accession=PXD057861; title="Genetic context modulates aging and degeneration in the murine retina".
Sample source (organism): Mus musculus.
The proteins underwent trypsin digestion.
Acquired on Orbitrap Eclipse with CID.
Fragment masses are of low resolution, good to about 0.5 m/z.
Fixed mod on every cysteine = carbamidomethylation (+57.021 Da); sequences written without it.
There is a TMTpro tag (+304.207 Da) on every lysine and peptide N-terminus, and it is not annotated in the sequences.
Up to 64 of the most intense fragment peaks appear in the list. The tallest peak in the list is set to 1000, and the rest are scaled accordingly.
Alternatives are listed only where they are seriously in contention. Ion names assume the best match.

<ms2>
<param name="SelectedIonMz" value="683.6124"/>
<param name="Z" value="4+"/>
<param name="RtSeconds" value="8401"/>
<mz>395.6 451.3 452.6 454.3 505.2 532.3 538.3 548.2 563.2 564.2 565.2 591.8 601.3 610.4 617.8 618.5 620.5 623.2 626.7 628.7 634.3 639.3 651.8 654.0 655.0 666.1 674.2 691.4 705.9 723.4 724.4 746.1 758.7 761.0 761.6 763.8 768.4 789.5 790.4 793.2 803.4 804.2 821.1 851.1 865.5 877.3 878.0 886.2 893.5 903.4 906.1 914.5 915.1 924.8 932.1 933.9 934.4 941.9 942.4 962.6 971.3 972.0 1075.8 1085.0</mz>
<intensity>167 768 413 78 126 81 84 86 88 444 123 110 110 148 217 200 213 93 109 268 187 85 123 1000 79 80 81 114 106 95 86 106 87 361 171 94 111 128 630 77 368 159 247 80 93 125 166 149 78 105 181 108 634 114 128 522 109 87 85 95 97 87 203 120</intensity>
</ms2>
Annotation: [(451.3, "y1 +K"), (865.5, "y4 +WDL"), (620.5, "y7 2+ +LNF"), (705.9, "y9 2+ +GN"), (915.1, "y13 2+"), (691.4, "b4"), (790.4, "b5 +V"), (903.4, "b6 +L"), (803.4, "b13 2+"), (933.9, "b15 2+ +NF"), (942.4, "b7-H2O"), (564.2, "y2 or y6 2+")]
Candidates: {"GDTLVLGDMDGNLNFWDLK": 0.99}
Chemical formula: C110[13C]14H193N25[15N]4O37S
Monoisotopic mass: 2730.4184 Da
Mass error: +0.8 ppm
Explained intensity: 34%
Precursor neutral mass: 2730.420 Da
Residues whose order the peaks leave open: G1-L4, G7-D10, G11-N12, N14-F15, W16-L18